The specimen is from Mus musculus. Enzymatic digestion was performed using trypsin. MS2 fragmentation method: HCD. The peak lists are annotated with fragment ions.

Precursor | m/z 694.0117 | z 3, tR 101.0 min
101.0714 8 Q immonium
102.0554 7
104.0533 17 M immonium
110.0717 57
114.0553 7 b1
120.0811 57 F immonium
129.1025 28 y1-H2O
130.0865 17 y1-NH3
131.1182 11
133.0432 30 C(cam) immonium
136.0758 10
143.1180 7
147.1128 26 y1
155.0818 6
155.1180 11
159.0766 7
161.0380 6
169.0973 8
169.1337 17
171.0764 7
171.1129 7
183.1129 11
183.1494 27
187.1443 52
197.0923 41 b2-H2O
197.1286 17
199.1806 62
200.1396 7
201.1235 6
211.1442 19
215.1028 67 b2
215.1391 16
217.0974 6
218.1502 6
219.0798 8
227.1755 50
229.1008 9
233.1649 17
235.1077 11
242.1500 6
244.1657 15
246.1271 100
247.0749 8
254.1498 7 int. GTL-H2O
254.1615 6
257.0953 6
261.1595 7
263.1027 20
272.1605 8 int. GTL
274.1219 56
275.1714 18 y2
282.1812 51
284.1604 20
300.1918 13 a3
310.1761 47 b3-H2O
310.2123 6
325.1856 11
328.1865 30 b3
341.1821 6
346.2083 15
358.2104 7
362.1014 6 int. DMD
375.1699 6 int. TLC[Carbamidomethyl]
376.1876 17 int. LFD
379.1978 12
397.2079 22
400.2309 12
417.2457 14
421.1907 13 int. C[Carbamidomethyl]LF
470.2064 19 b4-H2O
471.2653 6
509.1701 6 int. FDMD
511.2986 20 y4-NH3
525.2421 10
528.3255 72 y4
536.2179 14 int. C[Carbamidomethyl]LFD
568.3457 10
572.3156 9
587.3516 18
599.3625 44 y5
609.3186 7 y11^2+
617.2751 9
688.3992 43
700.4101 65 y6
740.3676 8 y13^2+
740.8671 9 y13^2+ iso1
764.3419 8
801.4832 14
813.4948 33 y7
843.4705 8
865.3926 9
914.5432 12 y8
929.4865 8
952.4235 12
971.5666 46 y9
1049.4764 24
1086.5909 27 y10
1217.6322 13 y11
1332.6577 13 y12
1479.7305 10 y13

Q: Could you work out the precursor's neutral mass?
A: 2079.013 Da; that is (m/z − 1.00728) times 3.

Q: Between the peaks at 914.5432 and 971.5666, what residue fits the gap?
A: The gap equals 57.0234 and corresponds to glycine (G), which has a residue mass of 57.0215.

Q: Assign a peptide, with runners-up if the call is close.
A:
  [Acetyl]-ATLC[Carbamidomethyl]LFDMDGTLTAPRQK (prob. 99%)
Probably mixed in: ILESDRKEPLFGISTGNIITGLAAGAK (4+), giving 218.1502 (y2), 227.1755 (b2), 346.2083 (y4), 417.2457 (y5), 587.3516 (y7), 688.3992 (y8), 801.4832 (y9)